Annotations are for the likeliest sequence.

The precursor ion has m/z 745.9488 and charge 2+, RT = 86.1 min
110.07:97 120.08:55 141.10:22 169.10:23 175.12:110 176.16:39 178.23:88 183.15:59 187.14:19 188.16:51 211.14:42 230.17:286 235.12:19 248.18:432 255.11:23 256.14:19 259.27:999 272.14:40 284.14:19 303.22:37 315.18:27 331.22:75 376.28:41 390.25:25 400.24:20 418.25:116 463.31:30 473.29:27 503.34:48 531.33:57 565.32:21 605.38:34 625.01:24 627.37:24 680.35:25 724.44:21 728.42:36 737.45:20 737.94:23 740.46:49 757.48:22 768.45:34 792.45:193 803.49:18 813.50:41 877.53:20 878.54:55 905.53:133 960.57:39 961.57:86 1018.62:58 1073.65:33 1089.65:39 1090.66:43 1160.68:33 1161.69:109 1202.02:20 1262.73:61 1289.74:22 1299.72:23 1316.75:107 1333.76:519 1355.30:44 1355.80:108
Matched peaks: y1 +R at 175.12, y4 +ALN at 473.29, y8 at 813.50, y9 +F at 960.57, y10 +I at 1073.65, y11 +S at 1160.68, b1 +(tmt)-T at 331.22, b2 +S at 418.25, b3 +I at 531.33, b6 +FGG at 792.45, b7 +I at 905.53, b8 +I at 1018.62, b9 +A at 1089.65, y2-NH3 at 272.14, b2-H2O at 400.24, a1 at 303.22, a2 at 390.25, a3 at 503.34, a7 at 877.53, imm. F at 120.08, cleaved tag at 230.17, b9 13C at 1090.66
Sequence: (tmt)-TSIFGGIIALNR (99%)
Modified residues: a TMT 6/10/11-plex tag on the N-terminus | Precursor error: +0.7 ppm | Explained intensity: 30% | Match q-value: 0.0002 | Species: Bacillus subtilis | Measured neutral mass: 1489.883 Da

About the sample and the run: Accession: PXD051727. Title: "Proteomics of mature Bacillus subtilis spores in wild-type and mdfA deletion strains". The analysed material came from Bacillus subtilis PY79. Protein cleavage by trypsin. Instrument used: Orbitrap Fusion.